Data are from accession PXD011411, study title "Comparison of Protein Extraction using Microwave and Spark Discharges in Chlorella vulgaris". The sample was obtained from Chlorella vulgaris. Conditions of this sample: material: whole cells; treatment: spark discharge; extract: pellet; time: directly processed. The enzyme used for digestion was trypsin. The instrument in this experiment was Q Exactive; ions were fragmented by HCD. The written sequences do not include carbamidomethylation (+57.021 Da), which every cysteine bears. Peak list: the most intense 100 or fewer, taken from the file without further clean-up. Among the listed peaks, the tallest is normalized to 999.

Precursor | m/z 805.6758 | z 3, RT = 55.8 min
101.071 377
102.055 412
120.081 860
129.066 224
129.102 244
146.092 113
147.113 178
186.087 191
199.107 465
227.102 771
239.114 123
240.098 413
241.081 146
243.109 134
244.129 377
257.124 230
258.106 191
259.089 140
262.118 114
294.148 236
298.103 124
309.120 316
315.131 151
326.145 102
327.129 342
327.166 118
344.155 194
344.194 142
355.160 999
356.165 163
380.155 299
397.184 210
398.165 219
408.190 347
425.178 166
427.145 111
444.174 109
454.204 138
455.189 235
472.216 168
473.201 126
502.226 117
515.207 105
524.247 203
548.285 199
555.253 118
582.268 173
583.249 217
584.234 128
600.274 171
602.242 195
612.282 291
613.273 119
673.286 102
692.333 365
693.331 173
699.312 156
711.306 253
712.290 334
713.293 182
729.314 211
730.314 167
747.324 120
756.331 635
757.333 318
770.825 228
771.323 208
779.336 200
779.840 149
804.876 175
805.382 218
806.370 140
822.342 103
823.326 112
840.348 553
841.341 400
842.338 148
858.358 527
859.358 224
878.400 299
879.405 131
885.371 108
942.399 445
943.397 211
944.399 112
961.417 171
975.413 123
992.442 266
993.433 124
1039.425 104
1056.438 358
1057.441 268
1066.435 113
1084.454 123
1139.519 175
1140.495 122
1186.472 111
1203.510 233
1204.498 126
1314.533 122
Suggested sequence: QQSAGQEEPEQFNGEGSGFNM(+15.99)K
Match confidence: 99%
Precursor mass error: -1.0 ppm
Share of listed intensity explained: 79%
Protein: Uncharacterized protein (D9Q98_009634, A0A9D4TES0)
Species: Chlorella vulgaris
Order not shown by the fragments: A4-G5, P9-E10
What each peak is: [(101.071, "a1"), (102.055, "Imm-E"), (120.081, "Imm-F"), (129.066, "int. AG"), (129.102, "y1-H2O"), (147.113, "y1"), (186.087, "int. GQ"), (199.107, "int. EP-CO"), (227.102, "int. EP"), (239.114, "b2-H2O"), (240.098, "b2-NH3"), (257.124, "b2"), (258.106, "int. QE"), (262.118, "int. FN"), (294.148, "y2"), (315.131, "int. GQE"), (326.145, "b3-H2O"), (327.129, "b3-NH3"), (344.155, "b3"), (344.194, "y3-CH4SO"), (355.160, "int. PEQ"), (356.165, "int. PEQ M+1"), (397.184, "b4-H2O"), (398.165, "b4-NH3"), (408.190, "y3"), (444.174, "int. GQEE"), (454.204, "b5-H2O"), (455.189, "b5-NH3"), (472.216, "b5"), (502.226, "int. PEQF"), (548.285, "y5-CH4SO"), (555.253, "y4"), (582.268, "b6-H2O"), (583.249, "b6-NH3"), (600.274, "b6"), (612.282, "y5"), (692.333, "y7-CH4SO"), (693.331, "y7-CH4SO M+1"), (699.312, "y6"), (711.306, "b7-H2O"), (712.290, "b7-NH3"), (713.293, "b7-NH3 M+1"), (729.314, "b7"), (730.314, "b7 M+1"), (756.331, "y7"), (757.333, "y7 M+1"), (770.825, "y14-NH3^2+"), (771.323, "y14-NH3^2+ M+1"), (779.336, "y14^2+"), (779.840, "y14^2+ M+1"), (840.348, "b8-H2O"), (841.341, "b8-NH3"), (842.338, "b8-NH3 M+1"), (858.358, "b8"), (859.358, "b8 M+1"), (878.400, "y9-CH4SO"), (879.405, "y9-CH4SO M+1"), (885.371, "y8"), (942.399, "y9"), (943.397, "y9 M+1"), (944.399, "y9 M+2"), (992.442, "y10-CH4SO"), (1039.425, "y10-NH3"), (1056.438, "y10"), (1057.441, "y10 M+1"), (1066.435, "b10-H2O"), (1084.454, "b10"), (1186.472, "y11-NH3"), (1203.510, "y11"), (1314.533, "y12-NH3")]